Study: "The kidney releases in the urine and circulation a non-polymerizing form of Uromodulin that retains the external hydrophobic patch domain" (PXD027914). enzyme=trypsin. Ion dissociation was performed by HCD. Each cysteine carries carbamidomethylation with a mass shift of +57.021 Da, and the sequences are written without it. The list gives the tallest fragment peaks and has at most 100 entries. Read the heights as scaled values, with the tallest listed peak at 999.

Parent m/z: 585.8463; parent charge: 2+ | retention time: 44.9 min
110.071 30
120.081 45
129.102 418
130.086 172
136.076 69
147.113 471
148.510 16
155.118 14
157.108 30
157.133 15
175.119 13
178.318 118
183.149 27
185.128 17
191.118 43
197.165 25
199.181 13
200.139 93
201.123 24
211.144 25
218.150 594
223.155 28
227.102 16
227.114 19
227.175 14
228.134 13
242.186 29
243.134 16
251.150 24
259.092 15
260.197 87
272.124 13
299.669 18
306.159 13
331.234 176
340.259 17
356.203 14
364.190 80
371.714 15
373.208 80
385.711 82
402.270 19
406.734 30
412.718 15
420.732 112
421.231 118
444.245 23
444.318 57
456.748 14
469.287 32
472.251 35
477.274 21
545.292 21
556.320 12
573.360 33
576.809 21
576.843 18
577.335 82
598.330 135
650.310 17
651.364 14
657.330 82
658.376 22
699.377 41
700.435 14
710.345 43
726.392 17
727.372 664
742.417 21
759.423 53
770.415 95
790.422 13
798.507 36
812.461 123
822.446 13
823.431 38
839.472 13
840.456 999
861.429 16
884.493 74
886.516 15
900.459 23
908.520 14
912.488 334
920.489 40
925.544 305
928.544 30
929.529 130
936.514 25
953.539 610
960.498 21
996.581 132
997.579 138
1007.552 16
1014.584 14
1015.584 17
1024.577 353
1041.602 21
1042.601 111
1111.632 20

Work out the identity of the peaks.
mz,ion
129.102,y(1)-H2O
130.086,y(1)-NH3
147.113,y(1)
157.133,internal AL-CO
185.128,internal AL
199.181,internal LI-CO
200.139,y(2)-H2O
201.123,y(2)-NH3
218.150,y(2)
227.175,internal LI
243.134,internal LE
259.092,internal EE
299.669,b(5)++
331.234,y(3)
356.203,b(3)
364.190,b(6)++
420.732,b(7)++
421.231,b(7)++ isotope
444.318,y(4)
469.287,b(4)
477.274,b(8)++
573.360,y(5)
576.843,p-H2O++
577.335,p-NH3++
598.330,b(5)
699.377,a(6)
710.345,b(6)-NH3
727.372,b(6)
812.461,a(7)
822.446,b(7)-H2O
823.431,b(7)-NH3
840.456,b(7)
886.516,y(8)
925.544,a(8)
936.514,b(8)-NH3
953.539,b(8)
996.581,a(9)
997.579,a(9) isotope
1007.552,b(9)-NH3
1014.584,y(9)
1015.584,y(9) isotope
1024.577,b(9)

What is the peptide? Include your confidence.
{"RQALEELIAK": 0.99}

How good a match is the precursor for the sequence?
The calculated m/z comes out at 585.8457, for an error of +1.0 ppm.

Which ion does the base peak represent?
The signal at m/z 840.456 is annotated b(7): the first 7 residues (RQALEEL), charge 1+.

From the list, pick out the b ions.
b3, b4, b5, b6, b7, b8 and b9.

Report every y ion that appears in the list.
y1, y2, y3, y4, y5, y8 and y9.